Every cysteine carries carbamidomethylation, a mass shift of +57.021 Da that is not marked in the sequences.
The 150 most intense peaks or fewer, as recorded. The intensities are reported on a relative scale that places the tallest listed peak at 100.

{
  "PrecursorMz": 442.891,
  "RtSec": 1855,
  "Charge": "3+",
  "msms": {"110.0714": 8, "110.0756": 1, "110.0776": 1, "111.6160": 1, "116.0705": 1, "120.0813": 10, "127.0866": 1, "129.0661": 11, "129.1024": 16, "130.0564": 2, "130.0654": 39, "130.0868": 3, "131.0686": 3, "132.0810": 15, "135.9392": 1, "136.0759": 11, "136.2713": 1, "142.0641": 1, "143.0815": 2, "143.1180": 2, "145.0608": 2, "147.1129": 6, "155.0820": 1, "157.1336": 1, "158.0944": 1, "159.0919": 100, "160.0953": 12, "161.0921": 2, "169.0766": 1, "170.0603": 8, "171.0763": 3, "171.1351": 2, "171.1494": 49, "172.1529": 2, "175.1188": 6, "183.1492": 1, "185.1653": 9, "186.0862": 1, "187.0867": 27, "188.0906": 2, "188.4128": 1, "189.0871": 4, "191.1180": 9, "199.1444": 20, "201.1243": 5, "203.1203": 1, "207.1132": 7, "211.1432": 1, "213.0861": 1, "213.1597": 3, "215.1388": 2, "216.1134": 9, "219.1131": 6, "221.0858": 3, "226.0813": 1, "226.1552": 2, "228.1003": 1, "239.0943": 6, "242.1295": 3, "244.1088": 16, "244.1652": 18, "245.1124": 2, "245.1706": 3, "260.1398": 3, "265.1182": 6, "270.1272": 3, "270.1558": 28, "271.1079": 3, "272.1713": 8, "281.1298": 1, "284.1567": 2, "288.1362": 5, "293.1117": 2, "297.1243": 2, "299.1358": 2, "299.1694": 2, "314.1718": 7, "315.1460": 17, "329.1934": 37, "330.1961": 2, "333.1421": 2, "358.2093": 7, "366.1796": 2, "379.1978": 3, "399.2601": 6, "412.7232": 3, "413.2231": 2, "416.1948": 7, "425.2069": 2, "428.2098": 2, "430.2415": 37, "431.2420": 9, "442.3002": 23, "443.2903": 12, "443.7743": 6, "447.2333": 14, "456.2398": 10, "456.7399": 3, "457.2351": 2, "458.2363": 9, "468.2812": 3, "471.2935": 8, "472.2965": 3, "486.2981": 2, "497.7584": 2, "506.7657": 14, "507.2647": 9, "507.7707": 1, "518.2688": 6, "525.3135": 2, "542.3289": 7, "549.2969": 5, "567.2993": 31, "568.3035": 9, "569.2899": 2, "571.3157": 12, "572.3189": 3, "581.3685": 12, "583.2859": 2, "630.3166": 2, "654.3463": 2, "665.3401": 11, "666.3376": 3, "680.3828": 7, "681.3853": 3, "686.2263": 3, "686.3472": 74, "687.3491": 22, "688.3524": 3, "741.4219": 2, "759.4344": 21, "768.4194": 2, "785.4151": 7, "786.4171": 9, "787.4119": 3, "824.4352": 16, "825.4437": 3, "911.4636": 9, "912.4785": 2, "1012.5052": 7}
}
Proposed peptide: AGWTSGSLHTGPR
Estimated probability: 99%
PTMs: none; Formula: C57H87N19O18; Share of listed intensity explained: 37%; Backbone bonds with an ion: 10 of 12; Observed mass: 1325.651 Da
Ion assignments:
* 175.1188 = y(1)+
* 272.1713 = y(2)+
* 329.1934 = y(3)+
* 430.2415 = y(4)+
* 567.2993 = y(5)+
* 284.1567 = y(5)++
* 680.3828 = y(6)+
* 824.4352 = y(8)+
* 412.7232 = y(8)++
* 911.4636 = y(9)+
* 456.2398 = y(9)++
* 1012.5052 = y(10)+
* 506.7657 = y(10)++
* 129.0661 = b(2)+
* 315.1460 = b(3)+
* 416.1948 = b(4)+
* 158.0944 = y(1)-NH3+
* 207.1132 = y(4)-NH3++
* 549.2969 = y(5)-H2O+
* 447.2333 = y(9)-H2O++
* 497.7584 = y(10)-H2O++
* 333.1421 = internal TSGS
* 110.0714 = imm(H)
* 159.0919 = imm(W)
* 160.0953 = imm(W) iso1
* 330.1961 = y(3)+ iso1
* 413.2231 = y(8)++ iso1
* 431.2420 = y(4)+ iso1
* 456.7399 = y(9)++ iso1
* 507.2647 = y(10)++ iso1
* 507.7707 = y(10)++ iso2
* 568.3035 = y(5)+ iso1
* 681.3853 = y(6)+ iso1
* 825.4437 = y(8)+ iso1

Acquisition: organism=Homo sapiens. Precursor fragmentation: HCD.